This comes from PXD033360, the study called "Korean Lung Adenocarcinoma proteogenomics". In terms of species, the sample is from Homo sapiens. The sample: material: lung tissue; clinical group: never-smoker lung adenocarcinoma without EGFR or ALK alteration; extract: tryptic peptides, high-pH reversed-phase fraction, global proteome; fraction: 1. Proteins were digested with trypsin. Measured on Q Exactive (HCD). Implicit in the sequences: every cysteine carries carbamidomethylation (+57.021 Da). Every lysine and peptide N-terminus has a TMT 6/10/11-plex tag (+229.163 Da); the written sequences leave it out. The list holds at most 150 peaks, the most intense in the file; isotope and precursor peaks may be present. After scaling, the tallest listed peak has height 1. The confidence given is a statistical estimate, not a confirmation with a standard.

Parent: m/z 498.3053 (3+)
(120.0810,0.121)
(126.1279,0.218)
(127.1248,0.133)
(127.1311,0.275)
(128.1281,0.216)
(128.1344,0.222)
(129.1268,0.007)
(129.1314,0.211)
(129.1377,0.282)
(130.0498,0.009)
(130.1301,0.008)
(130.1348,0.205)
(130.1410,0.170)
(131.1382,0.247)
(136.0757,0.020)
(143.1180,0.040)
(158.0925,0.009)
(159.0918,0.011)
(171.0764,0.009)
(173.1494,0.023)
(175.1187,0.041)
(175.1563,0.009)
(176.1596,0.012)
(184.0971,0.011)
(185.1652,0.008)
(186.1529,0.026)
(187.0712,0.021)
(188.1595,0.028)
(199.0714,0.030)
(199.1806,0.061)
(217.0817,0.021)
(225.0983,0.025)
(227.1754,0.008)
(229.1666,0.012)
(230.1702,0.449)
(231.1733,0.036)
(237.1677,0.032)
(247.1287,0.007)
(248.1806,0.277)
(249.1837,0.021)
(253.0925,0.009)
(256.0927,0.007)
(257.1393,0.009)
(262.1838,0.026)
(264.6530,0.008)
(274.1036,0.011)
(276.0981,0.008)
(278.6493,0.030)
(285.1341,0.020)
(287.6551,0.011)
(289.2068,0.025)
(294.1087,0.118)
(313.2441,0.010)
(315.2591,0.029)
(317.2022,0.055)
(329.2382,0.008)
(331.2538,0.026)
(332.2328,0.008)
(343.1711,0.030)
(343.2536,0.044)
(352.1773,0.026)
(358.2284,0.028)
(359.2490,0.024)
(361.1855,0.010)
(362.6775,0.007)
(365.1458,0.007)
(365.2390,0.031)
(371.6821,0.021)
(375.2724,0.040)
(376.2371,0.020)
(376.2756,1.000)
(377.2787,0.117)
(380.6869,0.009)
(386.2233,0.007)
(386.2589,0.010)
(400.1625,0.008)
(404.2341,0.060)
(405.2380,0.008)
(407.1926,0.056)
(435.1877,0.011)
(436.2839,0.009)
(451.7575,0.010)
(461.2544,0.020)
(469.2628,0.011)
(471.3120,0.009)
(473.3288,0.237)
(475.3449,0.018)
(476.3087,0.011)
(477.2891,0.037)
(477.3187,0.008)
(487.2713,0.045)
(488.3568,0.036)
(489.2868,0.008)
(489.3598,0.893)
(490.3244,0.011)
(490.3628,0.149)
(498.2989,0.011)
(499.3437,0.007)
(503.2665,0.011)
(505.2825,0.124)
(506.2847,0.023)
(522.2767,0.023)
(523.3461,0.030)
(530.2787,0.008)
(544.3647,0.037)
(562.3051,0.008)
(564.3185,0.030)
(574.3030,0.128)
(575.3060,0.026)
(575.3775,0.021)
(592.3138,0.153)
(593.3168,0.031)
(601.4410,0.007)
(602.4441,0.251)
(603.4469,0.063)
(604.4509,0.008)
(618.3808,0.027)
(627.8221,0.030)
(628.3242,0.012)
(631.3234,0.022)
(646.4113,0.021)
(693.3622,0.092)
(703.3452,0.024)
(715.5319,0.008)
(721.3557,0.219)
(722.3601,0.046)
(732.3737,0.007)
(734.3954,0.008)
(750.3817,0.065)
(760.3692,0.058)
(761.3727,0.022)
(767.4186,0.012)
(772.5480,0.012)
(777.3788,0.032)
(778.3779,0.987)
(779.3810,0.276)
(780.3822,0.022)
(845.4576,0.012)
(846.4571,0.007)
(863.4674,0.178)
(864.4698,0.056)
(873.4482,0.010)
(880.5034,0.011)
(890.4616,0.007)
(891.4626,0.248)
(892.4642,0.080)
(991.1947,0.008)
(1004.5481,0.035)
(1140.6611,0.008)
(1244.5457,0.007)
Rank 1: SSTSEGLLLK
Confidence: 99%
Mods: only the fixed ones
Bonds covered: 9 of 9
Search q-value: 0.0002
Protein match: Large ribosomal subunit protein uL1m (MRPL1, Q9BYD6)
Species: Homo sapiens
Order taken from the database: none
Peak labels:
y1	376.28
y2	489.36
y3	602.44
y4	715.53
y5	772.55
b1	317.20
b2	404.23
b3	505.28
b4	592.31
b5	721.36
b6	778.38
b7	891.46
b8	1004.55
y1-NH3	359.25
b2-H2O	386.22
b3-H2O	487.27
b4-H2O	574.30
b5-H2O	703.35
b6-H2O	760.37
b7-H2O	873.45
a1	289.21
a2	376.24
a3	477.29
a4	564.32
a5	693.36
a6	750.38
a7	863.47
int(EG)	187.07
int(SE-H2O)	199.07
int(LL-CO)	199.18
int(SE)	217.08
int(LL)	227.18
int(SEG-H2O)	256.09
int(SEG)	274.10
tag ion	230.17
tag reporter	126.13
tag reporter	127.12
tag reporter	127.13
tag reporter	128.13
tag reporter	128.13
tag reporter	129.13
tag reporter	129.13
tag reporter	129.14
tag reporter	130.13
tag reporter	130.13
tag reporter	130.14
tag reporter	131.14
tag ion M+1	231.17
y1 M+1	377.28
b2 M+1	405.24
y2 M+1	490.36
b3 M+1	506.28
b4-H2O M+1	575.31
b4 M+1	593.32
y3 M+1	603.45
y3 M+2	604.45
b5 M+1	722.36
b6-H2O M+1	761.37
b6 M+1	779.38
b6 M+2	780.38
a7 M+1	864.47
b7 M+1	892.46